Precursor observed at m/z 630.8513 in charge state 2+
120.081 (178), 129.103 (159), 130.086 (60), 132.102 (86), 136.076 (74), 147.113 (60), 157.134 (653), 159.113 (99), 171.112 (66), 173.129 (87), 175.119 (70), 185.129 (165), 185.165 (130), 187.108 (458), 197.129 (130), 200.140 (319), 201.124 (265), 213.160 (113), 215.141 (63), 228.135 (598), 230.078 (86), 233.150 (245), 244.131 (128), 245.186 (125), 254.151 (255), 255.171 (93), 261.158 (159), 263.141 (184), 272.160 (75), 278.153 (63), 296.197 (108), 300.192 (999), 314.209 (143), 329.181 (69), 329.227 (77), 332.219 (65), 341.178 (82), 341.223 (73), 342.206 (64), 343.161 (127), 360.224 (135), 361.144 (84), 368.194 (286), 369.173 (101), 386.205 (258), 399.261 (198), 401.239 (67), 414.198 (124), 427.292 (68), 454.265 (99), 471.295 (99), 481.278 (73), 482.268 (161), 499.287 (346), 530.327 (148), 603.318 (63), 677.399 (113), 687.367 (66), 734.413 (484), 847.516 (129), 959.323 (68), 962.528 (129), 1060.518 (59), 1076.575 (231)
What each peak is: y1 (147.113); y2 (261.158); y3 (360.224); y5 (530.327); y6 (677.399); y7 (734.413); y8 (847.516); y9 (962.528); y10 (1076.575); b2 (185.129); b4 (414.198); y1-H2O (129.103); y1-NH3 (130.086); y2-NH3 (244.131); a2 (157.134); a4 (386.205); int(IND) (343.161); imm F (120.081)
Best match: AINDLGFGIVNK
Est. probability: 99%
Chemical formula: C57H93N15O17; Theoretical neutral mass: 1259.6874 Da; Precursor mass error: +0.5 ppm; Matched intensity: 32%; Backbone bonds with an ion: 9 of 11; Termini: one end was not made by the enzyme; Order taken from the database: A1-I2, G8-I9

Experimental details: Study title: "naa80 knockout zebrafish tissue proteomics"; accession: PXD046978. Sampled organism(s): Danio rerio. Protease used: trypsin. MS/MS on Orbitrap Exploris 480, fragmentation by HCD.